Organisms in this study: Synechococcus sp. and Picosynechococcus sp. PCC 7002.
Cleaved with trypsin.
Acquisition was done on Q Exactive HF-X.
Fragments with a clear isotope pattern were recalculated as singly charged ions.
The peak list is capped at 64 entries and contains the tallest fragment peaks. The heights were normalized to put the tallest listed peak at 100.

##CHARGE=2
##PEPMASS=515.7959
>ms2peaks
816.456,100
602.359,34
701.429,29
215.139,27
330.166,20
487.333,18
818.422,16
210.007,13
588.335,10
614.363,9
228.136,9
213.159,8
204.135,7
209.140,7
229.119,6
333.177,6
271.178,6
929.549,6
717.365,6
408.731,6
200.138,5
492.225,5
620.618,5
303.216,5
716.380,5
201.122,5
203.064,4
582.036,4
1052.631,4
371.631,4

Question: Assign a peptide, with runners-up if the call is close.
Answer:
  TLDVDALKR: secure

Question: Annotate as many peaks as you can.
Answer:
m/z 201.12: int. LD-CO
m/z 215.14: b2
m/z 229.12: int. LD
m/z 303.22: y2
m/z 330.17: b3
m/z 408.73: y7++
m/z 487.33: y4
m/z 602.36: y5
m/z 701.43: y6
m/z 816.46: y7
m/z 929.55: y8

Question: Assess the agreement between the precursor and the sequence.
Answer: That is an error of -4.5 ppm, since the calculated m/z is 515.7982.

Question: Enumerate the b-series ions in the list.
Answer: b2 and b3.

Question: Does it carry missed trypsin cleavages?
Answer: Missed after K8; count 1.

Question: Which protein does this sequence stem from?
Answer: Catalase-peroxidase (katG, B1XK45, Picosynechococcus sp.), residues 62 to 70.